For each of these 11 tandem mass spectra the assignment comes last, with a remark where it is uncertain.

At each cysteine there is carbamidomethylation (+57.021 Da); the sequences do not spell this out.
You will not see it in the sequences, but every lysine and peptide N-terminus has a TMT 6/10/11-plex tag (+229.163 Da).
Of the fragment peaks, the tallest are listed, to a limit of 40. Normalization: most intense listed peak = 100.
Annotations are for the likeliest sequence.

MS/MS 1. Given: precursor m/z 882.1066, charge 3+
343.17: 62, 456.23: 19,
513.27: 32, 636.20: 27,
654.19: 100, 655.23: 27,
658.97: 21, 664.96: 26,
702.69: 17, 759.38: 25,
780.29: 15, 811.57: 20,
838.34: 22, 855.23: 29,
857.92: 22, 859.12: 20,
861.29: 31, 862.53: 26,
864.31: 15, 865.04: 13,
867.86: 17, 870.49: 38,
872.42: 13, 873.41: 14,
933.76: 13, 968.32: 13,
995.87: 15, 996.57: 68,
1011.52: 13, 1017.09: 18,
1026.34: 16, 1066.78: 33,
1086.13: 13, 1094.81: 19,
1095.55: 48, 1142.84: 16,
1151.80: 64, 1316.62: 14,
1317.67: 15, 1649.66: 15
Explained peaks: none
Match: no confident match
Precursor neutral mass: 2643.298 Da

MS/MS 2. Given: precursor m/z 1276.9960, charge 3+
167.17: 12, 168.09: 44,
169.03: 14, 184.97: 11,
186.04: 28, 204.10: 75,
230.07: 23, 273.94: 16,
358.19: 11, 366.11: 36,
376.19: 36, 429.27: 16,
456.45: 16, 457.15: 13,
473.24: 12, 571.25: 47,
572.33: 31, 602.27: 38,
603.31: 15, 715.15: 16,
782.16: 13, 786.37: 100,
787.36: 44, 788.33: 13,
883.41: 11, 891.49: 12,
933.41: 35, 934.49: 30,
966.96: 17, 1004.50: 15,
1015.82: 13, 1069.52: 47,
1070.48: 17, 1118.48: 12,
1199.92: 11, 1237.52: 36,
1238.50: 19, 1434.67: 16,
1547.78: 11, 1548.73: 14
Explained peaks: none
Match: no reliable match
Precursor neutral mass: 3827.966 Da

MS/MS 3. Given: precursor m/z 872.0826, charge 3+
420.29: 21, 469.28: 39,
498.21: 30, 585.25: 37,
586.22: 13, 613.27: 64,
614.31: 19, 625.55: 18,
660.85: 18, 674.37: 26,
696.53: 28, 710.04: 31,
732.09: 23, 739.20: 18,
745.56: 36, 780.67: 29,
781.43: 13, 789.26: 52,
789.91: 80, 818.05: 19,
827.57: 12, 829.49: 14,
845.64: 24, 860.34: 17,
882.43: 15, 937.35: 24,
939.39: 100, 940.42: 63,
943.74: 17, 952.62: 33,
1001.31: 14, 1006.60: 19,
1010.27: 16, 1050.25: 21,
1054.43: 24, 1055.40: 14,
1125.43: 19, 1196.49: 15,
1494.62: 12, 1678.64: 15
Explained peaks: none
Match: unassigned
Precursor neutral mass: 2613.226 Da

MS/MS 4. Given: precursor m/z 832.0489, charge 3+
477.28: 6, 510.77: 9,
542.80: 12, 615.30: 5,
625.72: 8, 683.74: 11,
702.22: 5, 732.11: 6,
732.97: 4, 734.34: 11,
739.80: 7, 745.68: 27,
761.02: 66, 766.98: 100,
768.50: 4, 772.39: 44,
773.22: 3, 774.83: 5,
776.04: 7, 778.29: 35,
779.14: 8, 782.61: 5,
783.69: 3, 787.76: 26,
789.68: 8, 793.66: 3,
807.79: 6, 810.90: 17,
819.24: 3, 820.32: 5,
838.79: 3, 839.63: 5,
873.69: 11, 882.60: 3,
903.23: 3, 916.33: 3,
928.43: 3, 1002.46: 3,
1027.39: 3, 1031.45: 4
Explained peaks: none
Match: not identified
Precursor neutral mass: 2493.125 Da

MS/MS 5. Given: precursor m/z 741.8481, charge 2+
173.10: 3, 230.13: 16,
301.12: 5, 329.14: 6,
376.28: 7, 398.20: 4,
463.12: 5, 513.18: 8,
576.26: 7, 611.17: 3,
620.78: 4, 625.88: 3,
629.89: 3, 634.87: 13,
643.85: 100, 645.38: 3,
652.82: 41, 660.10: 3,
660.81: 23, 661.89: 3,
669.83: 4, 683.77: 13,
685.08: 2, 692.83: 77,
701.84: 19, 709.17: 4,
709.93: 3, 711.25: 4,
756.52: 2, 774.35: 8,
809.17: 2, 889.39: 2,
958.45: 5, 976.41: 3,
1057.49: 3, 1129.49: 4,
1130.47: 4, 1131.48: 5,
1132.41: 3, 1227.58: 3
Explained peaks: y1 +K (376.28), y2 +S (463.12), y3 +L (576.26), b1 +V (329.14), b3 +S[Phospho]D (611.17), y4-H3PO4 (645.38), y5-H3PO4 (774.35), y6-H3PO4 (889.39), b2-H3PO4 (398.20), b3-H3PO4 (513.18), b5-H3PO4 (809.17), a1 (301.12), prec-H3PO4²⁺ (692.83)
Match: VS[Phospho]DES[Phospho]LSK, near certain, 99%
Molecular formula: C51[13C]8H103N11[15N]2O26P2 | Calculated mass: 1481.6822 Da | Share of listed intensity explained: 32% | Precursor neutral mass: 1481.682 Da

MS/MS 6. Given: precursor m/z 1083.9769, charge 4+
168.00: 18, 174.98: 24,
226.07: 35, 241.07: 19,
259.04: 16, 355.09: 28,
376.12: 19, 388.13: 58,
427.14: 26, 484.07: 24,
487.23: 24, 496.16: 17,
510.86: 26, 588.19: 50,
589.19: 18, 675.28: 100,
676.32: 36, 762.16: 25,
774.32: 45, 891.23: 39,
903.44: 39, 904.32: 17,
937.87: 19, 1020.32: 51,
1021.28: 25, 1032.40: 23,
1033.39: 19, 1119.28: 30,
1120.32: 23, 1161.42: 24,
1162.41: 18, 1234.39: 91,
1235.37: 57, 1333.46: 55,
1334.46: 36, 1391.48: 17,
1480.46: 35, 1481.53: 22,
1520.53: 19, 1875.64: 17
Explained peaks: y1 +R (174.98), y3 +NV (388.13), y4 +V (487.23), y6 +ST (675.28), y7 +V (774.32), y8 +E (903.44), y9 +E (1032.40), y10 +E (1161.42), y12 +TE (1391.48), y13 +E (1520.53), y16²⁺ +PQE (937.87), b5 (762.16), b6 +E (891.23), b7 +E (1020.32), b7²⁺ (510.86), b8 +V (1119.28), b9 +D (1234.39), b10 +V (1333.46), b11 +F (1480.46), y5 or b3 (588.19), y6 iso1 (676.32), y8 iso1 (904.32), b7 iso1 (1021.28), y9 iso1 (1033.39), b8 iso1 (1120.32), y10 iso1 (1162.41), b9 iso1 (1235.37), b11 iso1 (1481.53)
Match: ENDSSEEVDVFQGSS[Phospho]PVDDIPQEETEEEEVSTVNVR, likely, 80% or ENDSSEEVDVFQGS[Phospho]SPVDDIPQEETEEEEVSTVNVR, long shot, 20%
Precursor neutral mass: 4331.878 Da

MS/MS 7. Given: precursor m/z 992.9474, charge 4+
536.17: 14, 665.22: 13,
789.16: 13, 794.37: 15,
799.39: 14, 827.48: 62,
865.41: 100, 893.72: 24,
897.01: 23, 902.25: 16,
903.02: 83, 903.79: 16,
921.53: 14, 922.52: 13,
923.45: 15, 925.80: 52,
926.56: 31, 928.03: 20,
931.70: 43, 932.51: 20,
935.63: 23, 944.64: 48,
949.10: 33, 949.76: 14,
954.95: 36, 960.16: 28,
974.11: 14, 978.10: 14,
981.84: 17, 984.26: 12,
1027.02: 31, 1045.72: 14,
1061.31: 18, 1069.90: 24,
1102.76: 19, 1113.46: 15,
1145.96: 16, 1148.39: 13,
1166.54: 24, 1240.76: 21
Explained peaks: none
Match: no reliable match
Precursor neutral mass: 3967.760 Da

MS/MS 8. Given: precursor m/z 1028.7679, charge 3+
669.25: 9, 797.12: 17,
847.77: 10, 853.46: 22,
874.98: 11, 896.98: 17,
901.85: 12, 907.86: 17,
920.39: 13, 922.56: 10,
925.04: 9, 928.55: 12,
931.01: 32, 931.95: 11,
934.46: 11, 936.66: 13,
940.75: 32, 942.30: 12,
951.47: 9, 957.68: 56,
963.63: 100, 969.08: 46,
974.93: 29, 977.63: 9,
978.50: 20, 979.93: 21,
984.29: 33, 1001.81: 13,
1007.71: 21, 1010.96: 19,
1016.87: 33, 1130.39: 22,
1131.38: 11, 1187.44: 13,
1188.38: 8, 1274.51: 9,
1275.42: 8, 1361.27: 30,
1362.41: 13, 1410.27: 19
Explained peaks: none
Match: not identified
Precursor neutral mass: 3083.282 Da

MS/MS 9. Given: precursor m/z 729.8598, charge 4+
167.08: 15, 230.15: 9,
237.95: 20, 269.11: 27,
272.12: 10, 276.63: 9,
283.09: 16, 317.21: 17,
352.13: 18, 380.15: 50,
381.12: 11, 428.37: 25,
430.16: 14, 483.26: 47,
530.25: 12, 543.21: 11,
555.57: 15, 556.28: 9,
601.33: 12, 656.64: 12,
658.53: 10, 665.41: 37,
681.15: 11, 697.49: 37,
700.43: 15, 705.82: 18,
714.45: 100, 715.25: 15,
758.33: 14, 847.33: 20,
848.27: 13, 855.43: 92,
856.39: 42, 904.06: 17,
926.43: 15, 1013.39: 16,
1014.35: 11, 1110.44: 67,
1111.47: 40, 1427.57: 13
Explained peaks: y2 +PR (272.12), y4 +SA (430.16), y5 +L (543.21), y7 +SQ (758.33), y7²⁺ (380.15), y8 +P (855.43), y8²⁺ (428.37), y9 +A (926.43), y10 +S (1013.39), y11 +P (1110.44), y11²⁺ (556.28), y20³⁺ (681.15), b1 +S (317.21), b11 (1427.57), b11²⁺ (714.45), b15²⁺ (904.06), b3-H3PO4 (483.26), b10-H3PO4²⁺ (601.33), b11-H3PO4²⁺ (665.41), y8 iso1 (856.39), y10 iso1 (1014.35), y11 iso1 (1111.47)
Match: SPS[Phospho]PPTQHTGQPPGQPSAPSQLSAPR, very likely, 95%
Molecular formula: C119[13C]4H196N36[15N]O43P | Calculated mass: 2915.4130 Da | Share of listed intensity explained: 70% | Precursor neutral mass: 2915.410 Da

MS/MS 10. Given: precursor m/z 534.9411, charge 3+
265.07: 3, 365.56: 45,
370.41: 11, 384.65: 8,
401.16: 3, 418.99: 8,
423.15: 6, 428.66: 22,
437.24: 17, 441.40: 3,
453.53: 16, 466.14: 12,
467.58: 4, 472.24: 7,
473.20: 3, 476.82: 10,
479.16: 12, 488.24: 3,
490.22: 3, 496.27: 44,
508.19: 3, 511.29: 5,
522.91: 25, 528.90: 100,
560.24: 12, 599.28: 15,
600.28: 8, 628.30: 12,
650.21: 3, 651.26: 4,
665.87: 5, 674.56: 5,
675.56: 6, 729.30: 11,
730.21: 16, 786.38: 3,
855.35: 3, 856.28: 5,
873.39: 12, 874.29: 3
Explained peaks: y4 (466.14), y6 +PS[Phospho] (730.21), y6²⁺ (365.56), y9²⁺ +TGS (488.24), b4 (628.30), b5 +T (729.30), b6 +G (786.38), b7 +S (873.39), b7²⁺ (437.24), y8-H2O (856.28), y9-H2O²⁺ (479.16), b3-H2O (511.29), b6-H2O²⁺ (384.65), b7-H2O (855.35), b8-H2O²⁺ (476.82), b9-H2O²⁺ (560.24), b12-H3PO4²⁺ (665.87), prec-H2O³⁺ (528.90)
Match: LGEVTGSPS[Phospho]PPPR, very likely, 95%
Molecular formula: C64[13C]4H113N17[15N]O24P | Calculated mass: 1601.8017 Da | Share of listed intensity explained: 59% | Precursor neutral mass: 1601.801 Da

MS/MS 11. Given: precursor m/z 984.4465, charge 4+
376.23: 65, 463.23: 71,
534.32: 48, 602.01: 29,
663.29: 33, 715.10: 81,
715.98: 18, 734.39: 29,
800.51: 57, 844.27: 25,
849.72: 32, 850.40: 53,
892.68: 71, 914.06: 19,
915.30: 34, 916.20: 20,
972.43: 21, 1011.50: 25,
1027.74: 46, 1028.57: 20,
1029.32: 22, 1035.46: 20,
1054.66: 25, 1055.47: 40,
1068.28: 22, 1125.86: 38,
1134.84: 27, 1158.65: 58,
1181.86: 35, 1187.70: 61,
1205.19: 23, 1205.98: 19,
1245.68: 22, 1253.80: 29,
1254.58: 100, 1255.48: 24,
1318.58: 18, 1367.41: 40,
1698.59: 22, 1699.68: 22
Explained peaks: none
Match: no confident match
Precursor neutral mass: 3933.757 Da

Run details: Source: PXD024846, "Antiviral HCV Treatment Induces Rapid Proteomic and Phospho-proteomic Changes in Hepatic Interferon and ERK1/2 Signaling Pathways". This sample is of Homo sapiens origin. The study asks how the liver proteome and phosphoproteome change when chronic hepatitis C is treated with direct-acting antivirals. Paired liver biopsies from 8 patients, taken before and immediately after treatment, were TMT-labelled and analysed for global proteins and phosphopeptides. Instrument used: Orbitrap Fusion. Fragment tolerance: 0.5 m/z.